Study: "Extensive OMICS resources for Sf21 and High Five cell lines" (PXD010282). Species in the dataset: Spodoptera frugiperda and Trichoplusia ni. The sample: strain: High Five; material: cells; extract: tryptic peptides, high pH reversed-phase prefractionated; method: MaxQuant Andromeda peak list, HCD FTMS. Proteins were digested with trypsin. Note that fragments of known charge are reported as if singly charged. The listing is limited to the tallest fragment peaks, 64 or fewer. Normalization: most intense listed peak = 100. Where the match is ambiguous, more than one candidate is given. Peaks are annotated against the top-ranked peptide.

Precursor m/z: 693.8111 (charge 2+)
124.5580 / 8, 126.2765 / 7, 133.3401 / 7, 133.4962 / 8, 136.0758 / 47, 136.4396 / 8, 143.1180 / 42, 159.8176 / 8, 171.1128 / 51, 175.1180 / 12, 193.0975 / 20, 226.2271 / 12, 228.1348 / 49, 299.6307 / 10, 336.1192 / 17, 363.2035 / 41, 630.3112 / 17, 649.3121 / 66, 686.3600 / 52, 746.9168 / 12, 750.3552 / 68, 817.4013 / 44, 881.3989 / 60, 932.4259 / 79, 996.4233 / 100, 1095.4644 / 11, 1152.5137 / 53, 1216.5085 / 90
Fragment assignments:
  175.1180 y1
  649.3121 y6
  750.3552 y7
  881.3989 y8
  996.4233 y9
  1216.5085 y11
  171.1128 b2
  228.1348 b3
  686.3600 y7-64
  817.4013 y8-64
  932.4259 y9-64
  1152.5137 y11-64
  143.1180 a2
  336.1192 internal-GYD
  136.0758 imm Y
Possible identities:
1. VAGYDMTGM(+15.99)AAQR | 0.99
PTMs: oxidation on M9
Elemental formula: C56H91N17O20S2
Theoretical neutral mass: 1385.6068 Da
Precursor error: +0.6 ppm
Organism: Trichoplusia ni
Observed mass: 1385.608 Da
Residues the ladder does not order: V1-A2, G8-Q12